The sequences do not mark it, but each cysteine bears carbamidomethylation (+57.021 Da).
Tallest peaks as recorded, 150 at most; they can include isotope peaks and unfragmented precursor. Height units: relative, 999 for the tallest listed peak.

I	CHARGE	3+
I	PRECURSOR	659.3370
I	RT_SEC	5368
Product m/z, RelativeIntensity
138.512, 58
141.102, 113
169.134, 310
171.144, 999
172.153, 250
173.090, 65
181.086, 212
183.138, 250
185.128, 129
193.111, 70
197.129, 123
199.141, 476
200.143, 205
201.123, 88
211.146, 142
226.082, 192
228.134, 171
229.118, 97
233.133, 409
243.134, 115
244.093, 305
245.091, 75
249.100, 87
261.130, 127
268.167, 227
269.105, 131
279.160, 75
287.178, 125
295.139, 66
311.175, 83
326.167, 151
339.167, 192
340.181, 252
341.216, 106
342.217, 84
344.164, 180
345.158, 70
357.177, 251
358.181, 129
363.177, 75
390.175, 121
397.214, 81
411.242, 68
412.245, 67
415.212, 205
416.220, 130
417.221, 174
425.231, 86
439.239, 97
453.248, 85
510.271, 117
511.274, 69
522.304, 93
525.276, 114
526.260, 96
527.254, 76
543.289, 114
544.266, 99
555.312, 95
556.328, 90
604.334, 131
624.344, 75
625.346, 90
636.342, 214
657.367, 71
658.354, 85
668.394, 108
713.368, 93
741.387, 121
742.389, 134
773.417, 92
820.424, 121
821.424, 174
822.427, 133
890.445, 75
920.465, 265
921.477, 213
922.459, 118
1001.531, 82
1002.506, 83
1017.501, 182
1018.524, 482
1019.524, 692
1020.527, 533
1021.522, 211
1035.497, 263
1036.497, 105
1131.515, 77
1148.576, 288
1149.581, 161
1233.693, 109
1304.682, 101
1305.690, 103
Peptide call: M[+15.9949]IEPLEVLDFHNFLSR, firm, 99%
Modified residues: oxidation on M1; Formula: C90H138N22O26S; Precursor error: +0.9 ppm; Matched intensity: 16%; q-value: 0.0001; Protein: UDP-N-acetylglucosamine 2-epimerase (non-hydrolyzing) (cps4I, A0A0H2UNF3); Taxon: Streptococcus pneumoniae; Precursor neutral mass: 1974.989 Da
Labelled peaks: {"522.304": "y4+", "636.342": "y5+", "773.417": "y6+", "920.465": "y7+", "1035.497": "y8+", "1148.576": "y9+", "261.130": "b2+", "390.175": "b3+", "1017.501": "y8-H2O+", "197.129": "b2-CH4SO+", "233.133": "a2+", "1036.497": "y8+ iso1", "1149.581": "y9+ iso1"}

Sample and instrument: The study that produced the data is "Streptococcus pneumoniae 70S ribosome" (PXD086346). Sample species: Streptococcus pneumoniae TIGR4. The study checks for ribosomal protein bL27 and its N-terminal processing in purified 70S ribosomes of Streptococcus pneumoniae. Ribosomes from wild-type TIGR4 are compared with those from a TIGR4 mutant lacking the Prp protease, one run each. The digest was prepared with trypsin. The data come from Q Exactive HF.